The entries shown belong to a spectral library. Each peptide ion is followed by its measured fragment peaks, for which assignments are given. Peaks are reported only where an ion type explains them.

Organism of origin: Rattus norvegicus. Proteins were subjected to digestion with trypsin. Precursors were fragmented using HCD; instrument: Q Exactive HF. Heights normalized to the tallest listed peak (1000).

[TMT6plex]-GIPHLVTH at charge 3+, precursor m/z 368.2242
110.072 1000 imm(H); 156.077 730 y_1; 207.124 20 int. PH-CO; 223.155 25 int. HL-CO; 230.170 152 tag ion;
235.119 49 int. PH; 239.114 125 y_2-H2O; 251.151 33 int. HL; 257.125 301 y_2; 259.196 17 a_1;
287.192 127 b_1; 317.698 221 b_4++; 350.220 21 int. HLV; 352.200 27 y_6++; 356.193 100 y_3;
372.281 185 a_2; 374.239 57 b_5++; 400.276 972 b_2; 451.269 26 y_4-H2O; 465.294 18 b_7-H2O++;
469.278 108 y_4; 474.294 17 b_7++; 497.327 101 b_3; 606.332 20 y_5; 634.389 64 b_4
Probability: 99%